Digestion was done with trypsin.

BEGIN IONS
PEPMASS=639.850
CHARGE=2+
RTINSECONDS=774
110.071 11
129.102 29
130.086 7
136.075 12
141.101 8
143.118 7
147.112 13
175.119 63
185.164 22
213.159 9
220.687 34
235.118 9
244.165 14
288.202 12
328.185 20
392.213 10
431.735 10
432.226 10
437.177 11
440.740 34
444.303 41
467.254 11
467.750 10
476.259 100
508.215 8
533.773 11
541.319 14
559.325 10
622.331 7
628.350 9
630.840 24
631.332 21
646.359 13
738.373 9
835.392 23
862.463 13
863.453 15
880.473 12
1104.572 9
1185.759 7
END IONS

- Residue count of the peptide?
  A total of 11 residues.

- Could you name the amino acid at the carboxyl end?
  Arginine [R].

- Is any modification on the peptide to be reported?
  No modification to report.

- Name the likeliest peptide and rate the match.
  VLDAPHSDLRR
Probability: 99%

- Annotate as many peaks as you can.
  110.071 (immonium H); 175.119 (y1+); 185.164 (a2+); 213.159 (b2+); 235.118 (internal PH); 328.185 (b3+); 392.213 (y6++); 431.735 (y7-H2O++); 432.226 (y7-NH3++); 437.177 (internal PHSD); 440.740 (y7++); 444.303 (y3+); 467.254 (y8-H2O++); 467.750 (y8-NH3++); 476.259 (y8++); 533.773 (y9++); 541.319 (y4-H2O+); 559.325 (y4+); 628.350 (y5-H2O+); 630.840 (precursor-H2O++); 631.332 (precursor-NH3++); 646.359 (y5+); 835.392 (b8+); 862.463 (y7-H2O+); 863.453 (y7-NH3+); 880.473 (y7+); 1104.572 (b10+)